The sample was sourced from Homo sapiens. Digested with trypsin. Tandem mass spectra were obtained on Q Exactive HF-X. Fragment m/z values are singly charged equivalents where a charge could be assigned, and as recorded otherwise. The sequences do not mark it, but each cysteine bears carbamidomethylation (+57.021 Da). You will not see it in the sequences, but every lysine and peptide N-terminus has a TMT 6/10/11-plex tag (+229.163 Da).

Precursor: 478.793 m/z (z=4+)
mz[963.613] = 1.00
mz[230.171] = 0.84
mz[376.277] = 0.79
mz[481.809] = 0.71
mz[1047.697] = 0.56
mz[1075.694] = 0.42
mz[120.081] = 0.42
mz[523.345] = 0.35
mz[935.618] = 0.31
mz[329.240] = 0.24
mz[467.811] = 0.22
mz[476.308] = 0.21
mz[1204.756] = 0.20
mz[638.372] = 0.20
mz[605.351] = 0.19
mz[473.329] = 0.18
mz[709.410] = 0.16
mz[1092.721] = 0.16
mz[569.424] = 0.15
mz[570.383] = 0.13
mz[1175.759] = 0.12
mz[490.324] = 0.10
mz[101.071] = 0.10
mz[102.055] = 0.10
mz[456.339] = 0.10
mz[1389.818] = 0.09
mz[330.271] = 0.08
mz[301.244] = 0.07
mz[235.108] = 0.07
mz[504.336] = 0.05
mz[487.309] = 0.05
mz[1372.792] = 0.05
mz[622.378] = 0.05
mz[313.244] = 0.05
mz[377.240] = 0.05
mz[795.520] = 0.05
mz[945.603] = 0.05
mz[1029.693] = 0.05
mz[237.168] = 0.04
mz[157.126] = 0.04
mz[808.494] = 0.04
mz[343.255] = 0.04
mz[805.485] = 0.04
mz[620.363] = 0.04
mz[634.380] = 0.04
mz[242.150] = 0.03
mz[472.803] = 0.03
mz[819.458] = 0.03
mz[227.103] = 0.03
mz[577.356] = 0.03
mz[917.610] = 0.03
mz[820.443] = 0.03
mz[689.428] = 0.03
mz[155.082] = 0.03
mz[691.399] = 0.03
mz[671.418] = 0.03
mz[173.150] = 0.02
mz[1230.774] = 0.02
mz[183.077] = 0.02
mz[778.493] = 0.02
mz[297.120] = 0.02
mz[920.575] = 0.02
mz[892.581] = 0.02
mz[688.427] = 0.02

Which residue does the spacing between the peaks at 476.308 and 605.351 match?
The gap equals 129.043 and corresponds to glutamate (E), which has a residue mass of 129.043.

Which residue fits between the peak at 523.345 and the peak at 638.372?
The observed gap, 115.027, agrees with the residue mass of aspartate (D), 115.027.

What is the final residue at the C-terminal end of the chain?
Lysine (K).

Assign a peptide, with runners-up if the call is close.
VFEKLQADFK
Match probability: 0.99

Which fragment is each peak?
mz,ion
101.071,Q immonium
102.055,E immonium
120.081,F immonium
230.171,tag ion
242.150,int. LQ
301.244,a1+
329.240,b1+
376.277,y1+
472.803,b4-H2O++
476.308,b2+
481.809,b4++
487.309,int. EK
523.345,y2+
577.356,a3+
605.351,b3+
620.363,y3-H2O+
634.380,int. FEK
638.372,y3+
691.399,y4-H2O+
709.410,y4+
819.458,y5-H2O+
820.443,y5-NH3+
1047.697,a5+
1075.694,b5+
1372.792,b8-NH3+
1389.818,b8+